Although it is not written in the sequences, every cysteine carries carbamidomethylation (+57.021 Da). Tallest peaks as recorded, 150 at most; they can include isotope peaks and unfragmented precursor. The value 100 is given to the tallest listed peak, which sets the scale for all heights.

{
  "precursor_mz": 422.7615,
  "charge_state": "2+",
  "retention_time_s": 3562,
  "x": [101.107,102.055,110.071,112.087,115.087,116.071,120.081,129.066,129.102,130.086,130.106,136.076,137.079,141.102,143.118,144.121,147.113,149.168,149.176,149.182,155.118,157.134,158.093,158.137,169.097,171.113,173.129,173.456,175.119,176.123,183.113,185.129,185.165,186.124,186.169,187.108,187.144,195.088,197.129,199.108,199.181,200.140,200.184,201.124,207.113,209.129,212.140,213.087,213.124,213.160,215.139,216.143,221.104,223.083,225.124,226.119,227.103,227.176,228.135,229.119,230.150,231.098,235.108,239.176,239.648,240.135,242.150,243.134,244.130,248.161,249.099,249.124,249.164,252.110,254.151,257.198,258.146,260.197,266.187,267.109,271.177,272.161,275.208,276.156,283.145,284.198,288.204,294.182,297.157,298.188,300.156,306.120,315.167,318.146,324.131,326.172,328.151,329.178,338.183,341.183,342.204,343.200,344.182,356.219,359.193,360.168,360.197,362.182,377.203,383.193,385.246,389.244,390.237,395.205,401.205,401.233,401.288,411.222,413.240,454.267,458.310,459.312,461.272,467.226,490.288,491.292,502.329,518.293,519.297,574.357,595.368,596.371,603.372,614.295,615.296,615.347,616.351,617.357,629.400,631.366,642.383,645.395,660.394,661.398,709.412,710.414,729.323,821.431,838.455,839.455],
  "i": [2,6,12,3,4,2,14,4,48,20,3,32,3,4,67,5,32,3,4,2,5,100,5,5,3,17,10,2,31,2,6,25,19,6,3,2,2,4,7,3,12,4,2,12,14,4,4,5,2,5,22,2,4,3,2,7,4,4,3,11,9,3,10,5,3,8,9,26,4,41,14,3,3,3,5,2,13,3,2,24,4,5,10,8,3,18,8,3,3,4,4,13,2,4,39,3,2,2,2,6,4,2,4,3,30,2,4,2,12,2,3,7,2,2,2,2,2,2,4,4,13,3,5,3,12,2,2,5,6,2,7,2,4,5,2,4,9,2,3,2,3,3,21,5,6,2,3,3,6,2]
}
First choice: ALGLIETK
Chance of being right: 0.99
Not ruled out: -
Error: +2.2 ppm | Share of listed intensity explained: 35% | Backbone bonds with an ion: 6 of 7 | Protein match: BMC domain protein (pduA, D5RF35) | Residues: 3-10 | Taxon: Fusobacterium nucleatum | Observed mass: 843.508 Da
Fragment matches: 101.107 (imm K), 102.055 (imm E), 129.102 (y(1)-H2O), 130.086 (y(1)-NH3), 130.106 (y(1)-H2O iso1), 147.113 (y(1)), 157.134 (a(2)), 158.137 (a(2) iso1), 185.129 (b(2)), 230.150 (y(2)-H2O), 242.150 (b(3)), 248.161 (y(2)), 249.164 (y(2) iso1), 284.198 (int LGL), 326.172 (int IET-H2O), 344.182 (int IET), 356.219 (int LIE), 359.193 (y(3)-H2O), 360.197 (y(3)-H2O iso1), 377.203 (y(3)), 413.240 (int GLIE), 490.288 (y(4)), 491.292 (y(4) iso1), 603.372 (y(5)), 642.383 (y(6)-H2O), 660.394 (y(6)), 661.398 (y(6) iso1)
Likely also present: GIGSIENHGLIR, charge 3, m/z 422.57; its peaks: 171.113 (b(2)), 175.119 (y(1)), 228.135 (b(3)), 288.204 (y(2)), 315.167 (b(4)), 401.288 (y(3)), 458.310 (y(4)), 595.368 (y(5)), 709.412 (y(6)), 838.455 (y(7))

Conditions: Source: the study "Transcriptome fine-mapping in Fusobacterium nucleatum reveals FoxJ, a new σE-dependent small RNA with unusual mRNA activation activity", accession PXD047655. The sample analysed here came from Fusobacterium nucleatum subsp. nucleatum ATCC 23726. Sample conditions: strain: ATCC 23726; material: cells; genome: NZ_CP028109.1. Peptides were generated by digestion with trypsin. Peptides were fragmented with HCD and the spectra were recorded on Orbitrap Fusion.